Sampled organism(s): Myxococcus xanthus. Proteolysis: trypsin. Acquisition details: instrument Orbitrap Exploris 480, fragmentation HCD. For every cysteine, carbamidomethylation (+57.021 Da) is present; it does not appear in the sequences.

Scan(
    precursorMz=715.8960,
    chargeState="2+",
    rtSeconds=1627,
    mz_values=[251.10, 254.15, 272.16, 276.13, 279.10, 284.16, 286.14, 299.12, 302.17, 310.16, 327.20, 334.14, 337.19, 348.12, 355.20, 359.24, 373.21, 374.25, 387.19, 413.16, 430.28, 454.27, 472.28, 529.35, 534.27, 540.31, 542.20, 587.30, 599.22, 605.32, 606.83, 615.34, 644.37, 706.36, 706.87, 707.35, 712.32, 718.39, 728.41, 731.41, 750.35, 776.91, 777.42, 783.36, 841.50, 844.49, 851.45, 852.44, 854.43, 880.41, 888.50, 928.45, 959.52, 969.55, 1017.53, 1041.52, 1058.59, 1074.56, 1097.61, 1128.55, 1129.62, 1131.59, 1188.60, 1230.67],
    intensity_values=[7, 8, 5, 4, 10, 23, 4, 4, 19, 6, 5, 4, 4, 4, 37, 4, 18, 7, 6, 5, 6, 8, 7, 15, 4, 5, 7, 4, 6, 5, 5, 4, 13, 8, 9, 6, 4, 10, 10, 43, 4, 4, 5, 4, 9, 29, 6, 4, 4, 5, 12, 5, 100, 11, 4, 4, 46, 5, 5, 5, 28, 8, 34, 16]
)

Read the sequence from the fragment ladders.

Precursor record: m/z 715.8960 | charge 2+ | neutral mass 1429.777 Da.

y fragments, read from the C-terminus, starting with one water and one proton (19.018):
y ion 359.24: +340.22 = a gap (residues unknown)
y ion 430.28: +71.04 = A
y ion 529.35: +99.07 = V
y ion 644.37: +115.02 = D
y ion 731.41: +87.04 = S
y ion 844.49: +113.08 = L/I
y ion 959.52: +115.03 = D
y ion 1058.59: +99.07 = V
y ion 1129.62: +71.03 = A
y ion 1230.67: +101.05 = T
From the last y ion to the whole peptide (MH+): 200.11 = a gap (could be L/I + S, or T + V, in either order)

b ions, from the N-terminus, starting at a proton (1.007):
b ion 302.17: +301.16 = a gap (residues unknown)
b ion 373.21: +71.04 = A
b ion 472.28: +99.07 = V
b ion 587.30: +115.02 = D

The steps fix [200.11]TAVDLSDVA[340.22], where a mass stands for residues that they leave open. Leu and Ile weigh the same, so both are written L.

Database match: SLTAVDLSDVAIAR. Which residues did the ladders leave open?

SL weighs 200.116, for the gap of 200.11.
IAR weighs 340.222, for the gap of 340.22.
Total: 1429.778 Da calculated, 1429.777 Da from the precursor.

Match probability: 99%
Explained peaks: 284.16 b3-H2O, 286.14 int AVD, 302.17 b3, 355.20 b4-H2O, 359.24 y3, 373.21 b4, 387.19 int TAVD, 430.28 y4, 454.27 b5-H2O, 472.28 b5, 529.35 y5, 587.30 b6, 606.83 y12-H2O^2, 644.37 y6, 731.41 y7, 844.49 y8, 959.52 y9, 1058.59 y10, 1129.62 y11, 1230.67 y12